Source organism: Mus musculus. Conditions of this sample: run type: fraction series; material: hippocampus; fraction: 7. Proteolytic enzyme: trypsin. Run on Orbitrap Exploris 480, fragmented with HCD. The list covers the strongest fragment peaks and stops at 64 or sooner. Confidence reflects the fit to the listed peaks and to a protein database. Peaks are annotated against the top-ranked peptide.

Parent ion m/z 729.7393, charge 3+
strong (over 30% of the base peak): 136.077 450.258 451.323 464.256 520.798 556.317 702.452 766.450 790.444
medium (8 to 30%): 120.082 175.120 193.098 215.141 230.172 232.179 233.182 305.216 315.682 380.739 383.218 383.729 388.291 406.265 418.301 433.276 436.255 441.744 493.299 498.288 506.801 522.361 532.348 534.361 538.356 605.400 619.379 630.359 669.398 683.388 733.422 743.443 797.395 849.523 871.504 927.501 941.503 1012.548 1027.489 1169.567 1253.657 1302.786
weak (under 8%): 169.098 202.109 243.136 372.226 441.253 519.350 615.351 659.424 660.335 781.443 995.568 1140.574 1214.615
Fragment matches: 120.082 (imm F) | 136.077 (imm Y) | 169.098 (internal PA) | 305.216 (intact tag) | 383.729 (y4++) | 433.276 (b1) | 451.323 (y1) | 464.256 (b6++) | 520.798 (b7++) | 532.348 (b2) | 534.361 (y2-CH4SO) | 556.317 (b8++) | 605.400 (y3-CH4SO) | 619.379 (b3) | 669.398 (y3) | 702.452 (y4-CH4SO) | 733.422 (b4) | 766.450 (y4) | 790.444 (b5) | 849.523 (y5-CH4SO) | 927.501 (b6)
Likeliest peptide: [TMTpro]-QVSNGHIAYFPAM[Oxidation]K[TMTpro], high
Formula: C87[13C]14H157N21[15N]4O26S
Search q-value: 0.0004
Protein match: Nck-associated protein 1 (Nckap1, P28660)
Taxon: Mus musculus
Precursor neutral mass: 2186.196 Da
Stretches of unproven order: Y9-F10, A12-M13